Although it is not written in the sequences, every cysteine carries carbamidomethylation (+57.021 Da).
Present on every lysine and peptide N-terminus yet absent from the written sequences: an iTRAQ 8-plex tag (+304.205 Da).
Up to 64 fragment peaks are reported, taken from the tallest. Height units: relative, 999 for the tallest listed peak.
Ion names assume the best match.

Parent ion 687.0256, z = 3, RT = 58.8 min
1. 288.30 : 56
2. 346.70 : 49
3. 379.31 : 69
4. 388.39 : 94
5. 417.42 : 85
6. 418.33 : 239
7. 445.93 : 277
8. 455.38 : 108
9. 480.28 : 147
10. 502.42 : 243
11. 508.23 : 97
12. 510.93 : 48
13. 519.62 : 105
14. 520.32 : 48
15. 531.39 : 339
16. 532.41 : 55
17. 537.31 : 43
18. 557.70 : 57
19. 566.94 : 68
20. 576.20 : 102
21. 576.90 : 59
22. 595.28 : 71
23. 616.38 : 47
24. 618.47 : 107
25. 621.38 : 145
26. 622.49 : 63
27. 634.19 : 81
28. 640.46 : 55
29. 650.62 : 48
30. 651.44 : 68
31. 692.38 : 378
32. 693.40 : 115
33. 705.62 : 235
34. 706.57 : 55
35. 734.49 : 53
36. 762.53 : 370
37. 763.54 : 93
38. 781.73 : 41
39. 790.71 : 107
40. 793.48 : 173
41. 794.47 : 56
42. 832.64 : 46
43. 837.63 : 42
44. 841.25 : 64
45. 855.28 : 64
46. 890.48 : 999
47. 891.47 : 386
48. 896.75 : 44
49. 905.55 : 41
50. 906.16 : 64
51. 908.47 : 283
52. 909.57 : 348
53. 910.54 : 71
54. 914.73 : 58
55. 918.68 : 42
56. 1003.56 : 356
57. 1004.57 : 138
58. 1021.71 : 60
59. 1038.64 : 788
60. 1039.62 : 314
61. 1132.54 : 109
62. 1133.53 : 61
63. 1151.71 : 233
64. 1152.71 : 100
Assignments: 379.31 y3 +FGR; 480.28 y4 +T; 595.28 y5 +D; 692.38 y6 +P; 346.70 y6++; 793.48 y7 +T; 908.47 y8 +D; 418.33 b1 +L; 531.39 b2 +L; 618.47 b3 +S; 705.62 b4 +S; 762.53 b5 +G; 909.57 b6 +F; 1038.64 b7 +E; 1151.71 b8 +I; 634.19 b9++ +D; 790.71 b12++ +TPD; 914.73 b14++ +TF; 445.93 y8-H2O++; 502.42 y9-H2O++; 1132.54 y10-H2O; 905.55 b14-H2O++; 734.49 a5; 576.20 y10++ or b8++; 532.41 b2 M+1; 693.40 y6 M+1; 706.57 b4 M+1; 763.54 b5 M+1; 794.47 y7 M+1; 910.54 b6 M+1; 1039.62 b7 M+1; 1152.71 b8 M+1
Candidate: LLSSGFEIDTPDTFGR
Posterior probability: 99%
Modifications: only the fixed ones | Precursor mass error: -1.3 ppm | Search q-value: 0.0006 | Neutral mass: 2058.055 Da

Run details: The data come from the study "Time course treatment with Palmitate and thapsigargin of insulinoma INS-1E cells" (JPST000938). The analysed material came from Rattus rattus. Digestion was done with trypsin. Instrument and fragmentation method: LTQ Orbitrap Velos, CID. Expect fragment mass errors of up to 0.5 m/z.